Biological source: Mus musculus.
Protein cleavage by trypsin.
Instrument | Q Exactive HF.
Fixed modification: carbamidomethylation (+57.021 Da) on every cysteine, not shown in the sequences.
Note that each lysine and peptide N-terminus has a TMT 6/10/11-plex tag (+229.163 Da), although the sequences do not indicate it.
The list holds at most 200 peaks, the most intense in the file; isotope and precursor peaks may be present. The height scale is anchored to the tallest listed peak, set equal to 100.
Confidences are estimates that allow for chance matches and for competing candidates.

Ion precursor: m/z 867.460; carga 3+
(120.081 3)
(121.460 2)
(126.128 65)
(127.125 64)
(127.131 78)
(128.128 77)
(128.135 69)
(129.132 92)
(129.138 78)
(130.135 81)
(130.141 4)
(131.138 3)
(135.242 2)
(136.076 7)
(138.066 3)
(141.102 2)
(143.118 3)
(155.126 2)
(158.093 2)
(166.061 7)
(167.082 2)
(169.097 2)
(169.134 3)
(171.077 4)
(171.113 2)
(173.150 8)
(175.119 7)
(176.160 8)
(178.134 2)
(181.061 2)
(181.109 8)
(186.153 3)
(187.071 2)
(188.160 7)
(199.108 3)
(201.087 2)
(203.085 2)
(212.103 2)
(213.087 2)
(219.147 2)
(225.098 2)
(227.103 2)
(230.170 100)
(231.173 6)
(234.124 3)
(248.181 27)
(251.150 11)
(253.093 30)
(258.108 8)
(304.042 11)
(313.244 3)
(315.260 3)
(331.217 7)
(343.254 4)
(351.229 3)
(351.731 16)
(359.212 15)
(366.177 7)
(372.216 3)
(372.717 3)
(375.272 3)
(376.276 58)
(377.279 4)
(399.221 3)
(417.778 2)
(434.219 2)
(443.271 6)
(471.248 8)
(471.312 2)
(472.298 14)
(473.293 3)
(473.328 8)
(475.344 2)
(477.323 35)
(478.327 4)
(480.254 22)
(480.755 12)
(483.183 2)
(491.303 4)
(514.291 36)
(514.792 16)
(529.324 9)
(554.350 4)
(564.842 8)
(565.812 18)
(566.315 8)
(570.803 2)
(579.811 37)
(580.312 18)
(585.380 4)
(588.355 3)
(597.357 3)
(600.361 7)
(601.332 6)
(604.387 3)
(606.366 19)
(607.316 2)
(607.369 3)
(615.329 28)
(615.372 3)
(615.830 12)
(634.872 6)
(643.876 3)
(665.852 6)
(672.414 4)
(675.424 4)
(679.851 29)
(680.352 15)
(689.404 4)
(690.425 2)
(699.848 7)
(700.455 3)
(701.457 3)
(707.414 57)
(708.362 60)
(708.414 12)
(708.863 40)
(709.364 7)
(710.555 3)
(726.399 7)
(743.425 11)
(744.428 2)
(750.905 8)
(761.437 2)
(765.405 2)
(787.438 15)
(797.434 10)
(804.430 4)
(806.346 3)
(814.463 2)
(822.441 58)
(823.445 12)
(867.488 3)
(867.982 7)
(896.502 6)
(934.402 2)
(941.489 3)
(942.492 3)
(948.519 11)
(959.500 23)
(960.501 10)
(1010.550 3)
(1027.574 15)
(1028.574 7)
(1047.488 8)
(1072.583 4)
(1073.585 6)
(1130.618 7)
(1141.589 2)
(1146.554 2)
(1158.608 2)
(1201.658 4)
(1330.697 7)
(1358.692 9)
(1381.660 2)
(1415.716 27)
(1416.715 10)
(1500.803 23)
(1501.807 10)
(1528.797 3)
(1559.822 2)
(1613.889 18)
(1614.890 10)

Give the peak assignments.
m/z 126.128: reporter
m/z 127.125: reporter
m/z 127.131: reporter
m/z 128.128: reporter
m/z 128.135: reporter
m/z 129.132: reporter
m/z 129.138: reporter
m/z 130.135: reporter
m/z 130.141: reporter
m/z 131.138: reporter
m/z 143.118: internal AV-CO
m/z 171.113: internal AV
m/z 187.071: internal EG
m/z 201.087: internal EA
m/z 203.085: internal MA
m/z 225.098: internal HD-CO
m/z 230.170: whole tag
m/z 231.173: whole tag M+1
m/z 251.150: internal IH
m/z 253.093: internal HD
m/z 258.108: internal AEG
m/z 331.217: a1+
m/z 359.212: b1+
m/z 366.177: internal IHD
m/z 372.216: b4++
m/z 376.276: y1+
m/z 377.279: y1+ M+1
m/z 399.221: b5-NH3++
m/z 471.248: y6-H2O++
m/z 477.323: y2+
m/z 478.327: y2+ M+1
m/z 480.254: y6++
m/z 480.755: y6++ M+1
m/z 483.183: internal HDTE
m/z 514.291: b7++
m/z 514.792: b7++ M+1
m/z 570.803: b8-H2O++
m/z 579.811: b8++
m/z 580.312: b8++ M+1
m/z 588.355: y3-H2O+
m/z 597.357: b3-NH3+
m/z 606.366: y3+
m/z 607.369: y3+ M+1
m/z 615.329: b9++
m/z 615.830: b9++ M+1
m/z 679.851: b10++
m/z 680.352: b10++ M+1
m/z 689.404: y4-H2O+
m/z 699.848: b11-NH3++
m/z 707.414: y4+
m/z 708.362: b11++
m/z 708.414: y4+ M+1
m/z 708.863: b11++ M+1
m/z 709.364: b11++ M+2
m/z 726.399: b4-NH3+
m/z 743.425: b4+
m/z 744.428: b4+ M+1
m/z 797.434: b5-NH3+
m/z 804.430: y5-H2O+
m/z 814.463: b5+
m/z 822.441: y5+
m/z 823.445: y5+ M+1
m/z 896.502: b6-NH3+
m/z 941.489: y6-H2O+
m/z 942.492: y6-H2O+ M+1
m/z 959.500: y6+
m/z 960.501: y6+ M+1
m/z 1010.550: b7-NH3+
m/z 1027.574: b7+
m/z 1028.574: b7+ M+1
m/z 1072.583: y7+
m/z 1130.618: a8+
m/z 1141.589: b8-NH3+
m/z 1158.608: b8+
m/z 1330.697: a10+
m/z 1358.692: b10+
m/z 1415.716: b11+
m/z 1416.715: b11+ M+1
m/z 1500.803: a12+
m/z 1501.807: a12+ M+1
m/z 1528.797: b12+

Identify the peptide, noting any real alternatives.
ERVEAVNMAEGIIHDTETK (99%)

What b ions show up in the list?
b1, b4, b5, b7, b8, b9, b10, b11 and b12.

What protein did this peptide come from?
Stress-70 protein, mitochondrial (Hspa9, P38647), residues 577 to 595.

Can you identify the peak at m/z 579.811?
m/z 579.811 corresponds to b8++, i.e. the first 8 residues (ERVEAVNM), charge 2+.